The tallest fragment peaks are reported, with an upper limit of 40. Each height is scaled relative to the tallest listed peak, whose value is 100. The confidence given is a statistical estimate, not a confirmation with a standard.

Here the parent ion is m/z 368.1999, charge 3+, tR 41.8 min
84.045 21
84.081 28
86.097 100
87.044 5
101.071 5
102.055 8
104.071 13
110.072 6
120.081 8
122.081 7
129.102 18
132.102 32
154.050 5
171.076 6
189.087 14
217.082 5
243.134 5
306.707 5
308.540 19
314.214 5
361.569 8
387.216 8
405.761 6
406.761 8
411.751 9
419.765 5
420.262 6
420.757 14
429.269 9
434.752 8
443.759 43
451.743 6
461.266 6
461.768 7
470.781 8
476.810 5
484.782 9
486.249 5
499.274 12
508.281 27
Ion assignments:
- y1, 132.102
- y7(2+), 443.759
- y8(2+), 508.281
- b2, 217.082
- b8(2+), 486.249
- y2-H2O, 243.134
- y7-H2O(2+), 434.752
- y8-H2O(2+), 499.274
- a2, 189.087
- imm. E-H2O, 84.045
- imm. L/I, 86.097
- imm. E, 102.055
Best match: SEERALREL (90%)
Modified residues: none; Precursor mass error: +0.0 ppm; Share of listed intensity explained: 54%; Backbone bonds with an ion: 3 of 8; Taxon: Homo sapiens; Order taken from the database: E3-E8

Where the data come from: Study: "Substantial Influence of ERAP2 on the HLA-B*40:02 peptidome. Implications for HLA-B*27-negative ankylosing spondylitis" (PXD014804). Material from Homo sapiens was analysed. Sample conditions: strain: HMy2.C1R transfected with HLA-B*40:02; material: B lymphoblastoid cells; extract: HLA class I-bound peptides (W6/32 immunoaffinity, acid elution). Was there a digestion step? No, the peptides were measured without protease treatment. Acquisition: HCD on Q Exactive.